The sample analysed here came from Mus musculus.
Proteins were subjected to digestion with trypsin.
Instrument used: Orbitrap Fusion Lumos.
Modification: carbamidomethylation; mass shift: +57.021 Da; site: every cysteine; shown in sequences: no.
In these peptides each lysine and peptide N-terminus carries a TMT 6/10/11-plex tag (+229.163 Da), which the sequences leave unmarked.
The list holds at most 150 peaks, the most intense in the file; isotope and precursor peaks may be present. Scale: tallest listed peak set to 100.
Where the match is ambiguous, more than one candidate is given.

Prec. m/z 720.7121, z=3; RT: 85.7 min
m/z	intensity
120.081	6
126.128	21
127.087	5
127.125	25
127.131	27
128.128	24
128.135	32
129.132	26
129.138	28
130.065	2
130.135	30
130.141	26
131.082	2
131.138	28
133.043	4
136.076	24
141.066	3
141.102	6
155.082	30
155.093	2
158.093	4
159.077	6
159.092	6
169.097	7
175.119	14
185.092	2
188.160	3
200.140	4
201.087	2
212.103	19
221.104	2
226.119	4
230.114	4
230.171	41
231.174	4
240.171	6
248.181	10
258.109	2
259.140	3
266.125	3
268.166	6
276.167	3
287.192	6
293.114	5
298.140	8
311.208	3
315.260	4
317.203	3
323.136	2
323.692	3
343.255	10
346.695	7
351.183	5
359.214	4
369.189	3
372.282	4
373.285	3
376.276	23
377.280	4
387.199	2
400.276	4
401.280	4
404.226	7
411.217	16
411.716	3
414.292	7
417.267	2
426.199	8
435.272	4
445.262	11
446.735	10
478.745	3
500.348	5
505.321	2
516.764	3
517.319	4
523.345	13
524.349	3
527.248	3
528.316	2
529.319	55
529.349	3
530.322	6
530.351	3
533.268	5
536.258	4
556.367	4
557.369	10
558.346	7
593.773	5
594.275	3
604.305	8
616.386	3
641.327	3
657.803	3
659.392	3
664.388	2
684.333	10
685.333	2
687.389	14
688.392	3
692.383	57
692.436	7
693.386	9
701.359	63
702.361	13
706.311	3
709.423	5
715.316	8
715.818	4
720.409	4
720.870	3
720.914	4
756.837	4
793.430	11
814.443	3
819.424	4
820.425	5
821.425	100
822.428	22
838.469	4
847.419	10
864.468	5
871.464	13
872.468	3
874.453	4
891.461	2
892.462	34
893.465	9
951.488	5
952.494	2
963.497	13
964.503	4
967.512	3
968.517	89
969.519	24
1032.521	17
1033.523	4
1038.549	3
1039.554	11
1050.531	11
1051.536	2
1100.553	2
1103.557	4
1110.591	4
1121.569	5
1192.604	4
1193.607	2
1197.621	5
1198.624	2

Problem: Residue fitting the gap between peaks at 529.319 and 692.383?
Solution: A residue mass of 163.063, that of tyrosine (Y), matches the observed gap of 163.064.

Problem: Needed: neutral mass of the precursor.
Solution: The neutral mass is 2159.114 Da, from (m/z − 1.00728) × 3.

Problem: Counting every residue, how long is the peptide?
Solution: 19 amino acid residues.

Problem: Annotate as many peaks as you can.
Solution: 821.43 (b_5), 968.52 (y_9), 701.36 (y_6), 692.38 (b_4), 529.32 (b_3), 230.17 (intact tag), 892.46 (b_6), 128.14 (reporter ion), 130.14 (reporter ion), 155.08 (internal-PG), 129.14 (reporter ion), 131.14 (reporter ion), 127.13 (reporter ion), 129.13 (reporter ion), 130.14 (reporter ion), 127.13 (reporter ion), 969.52 (y_9 M+1), 136.08 (Y immonium), 128.13 (reporter ion), 822.43 (b_5 M+1), 126.13 (reporter ion), 212.10 (internal-QT-18), 1032.52 (b_8-18), 175.12 (y_1), 871.46 (y_8), 702.36 (y_6 M+1), 963.50 (b_7), 1039.55 (y_10), 1050.53 (b_8), 793.43 (a_5), 684.33 (y_6-17), 343.26 (b_1), 893.47 (b_6 M+1), 693.39 (b_4 M+1), 604.31 (y_5), 298.14 (internal-PAE), 426.20 (internal-PAEQ), 414.29 (b_2), 404.23 (y_3), 169.10 (internal-AP), 159.08 (internal-AS), 141.10 (internal-AP-28), 268.17 (internal-PGI), 530.32 (b_3 M+1), 951.49 (y_9-17), 1197.62 (y_12), 293.11 (internal-YE), 864.47 (a_6), 127.09 (internal-PG-28), 1121.57 (b_9), 533.27 (y_4), 351.18 (y_6^2+), 1103.56 (b_9-18), 315.26 (a_1), 230.11 (internal-QT), 1033.52 (b_8-18 M+1), 874.45 (b_6-18), 158.09 (y_1-17), 231.17 (intact tag M+1), 1110.59 (y_11), 1192.60 (b_10), 964.50 (b_7 M+1), 226.12 (internal-APG), 527.25 (internal-PAEQT), 141.07 (internal-AS-18), 259.14 (y_2-17), 276.17 (y_2), 872.47 (y_8 M+1), 814.44 (y_7), 1051.54 (b_8 M+1), 1193.61 (b_10 M+1), 685.33 (y_6-17 M+1), 664.39 (a_4), 131.08 (internal-AS-28), 1198.62 (y_12 M+1), 258.11 (internal-EQ), 201.09 (internal-EA), 387.20 (y_3-17), 952.49 (y_9-17 M+1)

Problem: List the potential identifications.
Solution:
#1 IADYEAASAAPGIPAEQTR, probability 99%

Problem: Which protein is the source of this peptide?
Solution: Mitochondrial import inner membrane translocase subunit Tim10 B (Timm10b, Q9WV96), residues 76 to 94.

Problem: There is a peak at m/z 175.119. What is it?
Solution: Peak m/z 175.119 -> y_1: the last residue (R), charge 1+.

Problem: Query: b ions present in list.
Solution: b1, b2, b3, b4, b5, b6, b7, b8, b9 and b10.

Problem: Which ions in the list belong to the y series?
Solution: y1, y2, y3, y4, y5, y6, y7, y8, y9, y10, y11 and y12.